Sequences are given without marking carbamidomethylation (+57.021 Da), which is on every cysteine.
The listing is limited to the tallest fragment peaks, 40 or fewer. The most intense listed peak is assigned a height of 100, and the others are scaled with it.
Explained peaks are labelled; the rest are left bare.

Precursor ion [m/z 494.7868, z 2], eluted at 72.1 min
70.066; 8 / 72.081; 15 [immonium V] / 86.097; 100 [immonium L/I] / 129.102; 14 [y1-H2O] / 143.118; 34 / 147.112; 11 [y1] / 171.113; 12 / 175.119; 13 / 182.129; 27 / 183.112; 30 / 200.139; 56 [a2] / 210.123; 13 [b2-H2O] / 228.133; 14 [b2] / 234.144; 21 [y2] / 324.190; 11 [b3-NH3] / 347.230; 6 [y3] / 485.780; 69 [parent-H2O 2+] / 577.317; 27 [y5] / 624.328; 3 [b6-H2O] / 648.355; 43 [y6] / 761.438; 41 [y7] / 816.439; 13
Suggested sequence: QVLATEISK
Estimated probability: 99%
Modified residues: none | Formula: C43H77N11O15 | Calculated monoisotopic mass: 987.5601 Da | Precursor error: -1.0 ppm | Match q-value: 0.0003 | Protein match: tRNA/tmRNA (uracil-C(5))-methyltransferase (trmA, Q88E14) | Position in protein: 229-237 | Species: Pseudomonas putida

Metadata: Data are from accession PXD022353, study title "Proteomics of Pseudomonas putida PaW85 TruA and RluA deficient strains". Sample: Pseudomonas putida KT2440. Sample conditions: strain: PaW85 (KT2440 isogenic); material: whole cells; genotype: truA deletion; medium: M9 glucose + casamino acids; time: mid-log phase. Enzymatic digestion was performed using trypsin. Acquired on LTQ Orbitrap XL.